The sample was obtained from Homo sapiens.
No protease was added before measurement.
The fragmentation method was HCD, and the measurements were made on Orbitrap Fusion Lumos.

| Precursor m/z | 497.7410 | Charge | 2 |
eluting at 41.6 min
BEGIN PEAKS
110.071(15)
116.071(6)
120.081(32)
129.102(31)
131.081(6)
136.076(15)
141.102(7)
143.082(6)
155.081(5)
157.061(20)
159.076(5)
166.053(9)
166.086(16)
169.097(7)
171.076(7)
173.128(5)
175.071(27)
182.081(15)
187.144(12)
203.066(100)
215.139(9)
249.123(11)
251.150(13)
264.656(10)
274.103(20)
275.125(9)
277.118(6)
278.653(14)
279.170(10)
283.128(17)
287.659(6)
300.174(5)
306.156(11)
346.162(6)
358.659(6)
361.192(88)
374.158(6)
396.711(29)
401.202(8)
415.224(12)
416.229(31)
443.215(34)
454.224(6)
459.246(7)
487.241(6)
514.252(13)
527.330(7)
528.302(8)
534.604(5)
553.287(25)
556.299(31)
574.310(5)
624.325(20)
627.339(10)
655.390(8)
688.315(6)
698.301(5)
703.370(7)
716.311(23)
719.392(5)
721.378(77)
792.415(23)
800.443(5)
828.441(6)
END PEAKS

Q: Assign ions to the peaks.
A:
110.071	imm H
120.081	imm F
141.102	AP-CO internal
166.086	y1
169.097	AP internal
175.071	a2
203.066	b2
251.150	HL internal
274.103	b3
275.125	HH internal
279.170	y2
306.156	PAH internal
346.162	AHH internal
358.659	b7++
361.192	y6++
396.711	y7++
416.229	y3
443.215	PAHH internal
454.224	y8++
459.246	AHHL internal
553.287	y4
556.299	PAHHL internal
624.325	y5
688.315	a7
698.301	b7-H2O
716.311	b7
721.378	y6
792.415	y7

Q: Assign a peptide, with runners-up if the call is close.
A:
1) SDAPAHHLF, secure

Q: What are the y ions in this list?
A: y1, y2, y3, y4, y5, y6, y7 and y8.

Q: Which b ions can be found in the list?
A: b2, b3 and b7.

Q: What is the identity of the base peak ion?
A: The ion observed at m/z 203.066 is b2. It represents the first 2 residues (SD), charge 1+.